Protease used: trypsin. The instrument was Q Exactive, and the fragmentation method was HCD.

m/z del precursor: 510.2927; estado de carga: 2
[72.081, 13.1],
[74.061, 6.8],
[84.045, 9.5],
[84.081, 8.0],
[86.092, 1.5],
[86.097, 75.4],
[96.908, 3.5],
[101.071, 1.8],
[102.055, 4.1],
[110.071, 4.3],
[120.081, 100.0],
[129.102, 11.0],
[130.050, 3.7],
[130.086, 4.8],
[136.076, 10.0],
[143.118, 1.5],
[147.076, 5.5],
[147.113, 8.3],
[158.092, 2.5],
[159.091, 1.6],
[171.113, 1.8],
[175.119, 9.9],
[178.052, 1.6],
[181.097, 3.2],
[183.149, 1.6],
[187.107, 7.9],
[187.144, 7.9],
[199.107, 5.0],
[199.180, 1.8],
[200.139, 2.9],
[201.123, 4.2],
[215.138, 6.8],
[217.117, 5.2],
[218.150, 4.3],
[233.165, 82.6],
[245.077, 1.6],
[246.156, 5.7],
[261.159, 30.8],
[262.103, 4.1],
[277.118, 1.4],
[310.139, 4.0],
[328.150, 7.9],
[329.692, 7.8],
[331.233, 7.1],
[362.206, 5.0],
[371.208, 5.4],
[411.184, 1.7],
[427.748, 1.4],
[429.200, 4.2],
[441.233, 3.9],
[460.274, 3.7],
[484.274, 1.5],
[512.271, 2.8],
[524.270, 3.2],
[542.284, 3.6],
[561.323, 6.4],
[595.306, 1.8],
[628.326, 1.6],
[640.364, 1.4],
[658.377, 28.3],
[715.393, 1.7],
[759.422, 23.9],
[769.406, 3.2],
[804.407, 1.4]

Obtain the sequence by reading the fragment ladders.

The neutral mass of the precursor (m/z 510.2927, 2+) is 1018.571 Da.

From a start of water plus a proton (19.018), the y ions read from the C-terminal end:
y1 147.113: +128.095 = K
y2 218.150: +71.037 = A
y3 331.233: +113.083 = L/I
y4 460.274: +129.041 = E
y5 561.323: +101.049 = T
y6 658.377: +97.054 = P
y7 759.422: +101.045 = T
From the last y ion to the intact peptide (MH+): 260.16 = a gap, perhaps F + L/I

b series, N-terminal end first, starting from the mass of a proton (1.007):
b2 261.159: +260.152 = a gap, perhaps F + L/I
b3 362.206: +101.047 = T

Reading, N- to C-terminus: {260.152}TPTELAK (unresolved stretches are given as masses). Leu and Ile weigh the same, so both are written L.

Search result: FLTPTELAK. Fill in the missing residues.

FL weighs 260.152, for the gap of 260.152.
The peptide's calculated mass is 1018.570 Da.

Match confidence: 0.99
Matched peaks:
74.061: Imm-T
84.045: Imm-E-H2O
84.081: Imm-K-NH3
86.097: Imm-L/I
102.055: Imm-E
120.081: Imm-F
129.102: y1-H2O
130.086: y1-NH3
147.113: y1
171.113: internal TP-CO
181.097: internal TP-H2O
187.144: internal LT-CO
199.107: internal TP
200.139: y2-H2O
201.123: y2-NH3
215.138: internal LT
218.150: y2
233.165: a2
261.159: b2
310.139: internal PTE-H2O
328.150: internal PTE
329.692: y6²⁺
331.233: y3
362.206: b3
371.208: y7-H2O²⁺
427.748: y8-H2O²⁺
429.200: internal TPTE
441.233: internal PTEL
460.274: y4
512.271: internal PTELA
561.323: y5
640.364: y6-H2O
658.377: y6
759.422: y7